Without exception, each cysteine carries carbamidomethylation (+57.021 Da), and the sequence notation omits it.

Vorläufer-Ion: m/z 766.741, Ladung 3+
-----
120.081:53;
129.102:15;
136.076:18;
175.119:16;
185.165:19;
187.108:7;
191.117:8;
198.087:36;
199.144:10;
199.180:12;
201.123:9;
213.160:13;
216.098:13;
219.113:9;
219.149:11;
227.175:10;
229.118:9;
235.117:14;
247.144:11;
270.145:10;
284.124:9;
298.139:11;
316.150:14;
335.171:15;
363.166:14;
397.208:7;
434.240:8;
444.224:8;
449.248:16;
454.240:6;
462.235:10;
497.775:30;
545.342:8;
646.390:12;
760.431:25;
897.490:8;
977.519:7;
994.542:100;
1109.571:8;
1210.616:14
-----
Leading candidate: GSAFVVILDSVTDPHNTGSIIR [confident, 99%]
Mods: none
Elemental formula: C101H164N28O33
Cleavages seen: 11 of 21
From protein: RNA methyltransferase, TrmH family, group 3 (TDE_1443, Q73MR5)
Position in protein: 108-129
Species: Treponema denticola
Neutral mass: 2297.201 Da
Order not fixed by the main ion series: G1-A3, V6-V11, G18-I21
Annotation:
- imm. F, 120.08
- y1, 175.12
- int VI-CO, 185.17
- int SV, 187.11
- int AF-CO, 191.12
- b3-H2O, 198.09
- int VV, 199.14
- int IL-CO, 199.18
- int VT, 201.12
- int VI, 213.16
- b3, 216.10
- int AF, 219.11
- int FV-CO, 219.15
- int IL, 227.18
- int LD, 229.12
- int PH, 235.12
- int FV, 247.14
- int LDS-H2O, 298.14
- int LDS, 316.15
- a4, 335.17
- b4, 363.17
- a5, 434.24
- b5-H2O, 444.22
- y8++, 449.25
- b5, 462.24
- y9++, 497.78
- y5, 545.34
- y6, 646.39
- y7, 760.43
- y8, 897.49
- y9-NH3, 977.52
- y9, 994.54
- y10, 1109.57
- y11, 1210.62

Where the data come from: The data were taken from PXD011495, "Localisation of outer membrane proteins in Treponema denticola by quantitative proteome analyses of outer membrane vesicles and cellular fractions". The material is from Treponema denticola ATCC 35405. Recorded for this sample: strain: ATCC 35405. Digestion: trypsin. The instrument was Q Exactive.